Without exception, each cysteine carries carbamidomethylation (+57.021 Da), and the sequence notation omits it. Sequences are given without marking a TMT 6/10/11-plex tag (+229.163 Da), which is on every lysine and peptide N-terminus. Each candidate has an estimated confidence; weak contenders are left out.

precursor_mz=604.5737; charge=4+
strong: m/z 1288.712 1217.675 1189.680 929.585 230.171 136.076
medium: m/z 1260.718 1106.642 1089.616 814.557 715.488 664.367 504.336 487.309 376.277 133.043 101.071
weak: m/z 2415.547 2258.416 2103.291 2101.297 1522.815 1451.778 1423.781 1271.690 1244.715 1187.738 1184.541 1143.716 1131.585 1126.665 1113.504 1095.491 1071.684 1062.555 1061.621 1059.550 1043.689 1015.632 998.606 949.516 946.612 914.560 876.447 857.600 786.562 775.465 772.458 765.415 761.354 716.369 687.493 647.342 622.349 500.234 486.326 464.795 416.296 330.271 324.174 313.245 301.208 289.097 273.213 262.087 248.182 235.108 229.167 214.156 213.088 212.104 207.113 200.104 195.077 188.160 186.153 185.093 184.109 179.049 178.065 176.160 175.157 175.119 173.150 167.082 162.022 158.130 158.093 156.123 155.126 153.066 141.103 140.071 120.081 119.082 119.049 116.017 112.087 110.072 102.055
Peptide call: AGKVDCQAYAQTCQK
Reliability: confident
Chemical formula: C94[13C]12H174N25[15N]3O31S2 | Precursor error: +0.1 ppm | Bonds covered: 13 of 14 | From protein: DnaJ homolog subfamily C member 10 (DNAJC10, Q8IXB1) | Protein positions: 723-737
Explained peaks: immonium Q at 101.071; immonium C(cam) at 133.043; immonium Y at 136.076; internal QA at 200.104; internal AY-CO at 207.113; tag ion at 230.171; internal AY at 235.108; internal TC at 262.087; a1 at 273.213; internal CQ at 289.097; b1 at 301.208; y3-NH3^2 at 324.174; y1 at 376.277; y2-H2O at 486.326; y2-NH3 at 487.309; y2 at 504.336; y3-NH3 at 647.342; y3 at 664.367; a3 at 687.493; b3 at 715.488; y4 at 765.415; a4 at 786.562; b4 at 814.557; b5 at 929.585; a6 at 1061.621; b6 at 1089.616; a7 at 1189.680; b7 at 1217.675; a8 at 1260.718; b8-NH3 at 1271.690; b8 at 1288.712; a9 at 1423.781; b9 at 1451.778; b10 at 1522.815

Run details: Taxon: Homo sapiens. Recorded for this sample: strain: iPSC line with NKX2-1 GFP and SFTPC tdTomato reporters; material: iPSC-derived alveolar epithelial type 2 cells; genotype: doxycycline-inducible KRAS G12D in AAVS1; extract: whole proteome; tmt mix: doxycycline vs vehicle. Cleavage enzyme: trypsin. The data come from Q Exactive HF-X. Multiply charged fragments may be listed at their singly charged m/z, since the data were charge-deconvoluted.